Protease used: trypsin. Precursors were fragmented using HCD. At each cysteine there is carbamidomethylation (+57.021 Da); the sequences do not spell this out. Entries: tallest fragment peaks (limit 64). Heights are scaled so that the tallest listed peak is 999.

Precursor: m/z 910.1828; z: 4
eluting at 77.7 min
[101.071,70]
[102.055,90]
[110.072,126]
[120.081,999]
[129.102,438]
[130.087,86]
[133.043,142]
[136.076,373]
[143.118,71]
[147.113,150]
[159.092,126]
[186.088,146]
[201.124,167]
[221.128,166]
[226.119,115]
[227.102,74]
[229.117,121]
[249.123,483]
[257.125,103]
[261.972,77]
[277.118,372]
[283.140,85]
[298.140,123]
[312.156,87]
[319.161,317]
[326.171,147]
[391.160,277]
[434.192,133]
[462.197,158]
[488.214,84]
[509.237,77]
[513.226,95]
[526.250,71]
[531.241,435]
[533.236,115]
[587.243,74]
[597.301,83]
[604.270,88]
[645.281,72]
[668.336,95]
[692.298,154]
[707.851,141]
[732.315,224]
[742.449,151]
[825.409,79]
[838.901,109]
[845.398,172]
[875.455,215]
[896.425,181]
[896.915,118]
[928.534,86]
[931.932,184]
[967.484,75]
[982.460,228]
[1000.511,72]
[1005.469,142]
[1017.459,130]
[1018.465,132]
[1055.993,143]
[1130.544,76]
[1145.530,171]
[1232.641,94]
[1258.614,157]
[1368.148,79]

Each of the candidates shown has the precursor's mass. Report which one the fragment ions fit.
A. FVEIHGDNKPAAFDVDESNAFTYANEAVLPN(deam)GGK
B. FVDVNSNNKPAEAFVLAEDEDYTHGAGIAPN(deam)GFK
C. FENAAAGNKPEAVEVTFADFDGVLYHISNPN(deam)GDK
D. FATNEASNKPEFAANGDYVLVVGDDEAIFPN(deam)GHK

C, FENAAAGNKPEAVEVTFADFDGVLYHISNPN(deam)GDK. The matched b and y ions number 2 for A, 2 for B, 22 for C and 2 for D.

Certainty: 98%
Peak labels: 147.11 -> y1, 319.16 -> y3, 434.19 -> y4, 531.24 -> y5, 645.28 -> y6, 732.32 -> y7, 845.40 -> y8, 982.46 -> y9, 1145.53 -> y10, 1258.61 -> y11, 707.85 -> y13²⁺, 838.90 -> y15²⁺, 896.43 -> y16²⁺, 931.93 -> y17²⁺, 1005.47 -> y18²⁺, 1055.99 -> y19²⁺, 1368.15 -> y25²⁺, 277.12 -> b2, 391.16 -> b3, 462.20 -> b4, 533.24 -> b5, 604.27 -> b6, 129.10 -> y1-H2O, 130.09 -> y1-NH3, 513.23 -> y5-H2O, 587.24 -> b6-NH3, 249.12 -> a2, 186.09 -> internal NA, 201.12 -> internal VT, 227.10 -> internal PE, 229.12 -> internal VE, 257.13 -> internal NAA, 298.14 -> internal PEA, 526.25 -> internal PEAVE, 102.06 -> imm E, 110.07 -> imm H, 120.08 -> imm F, 136.08 -> imm Y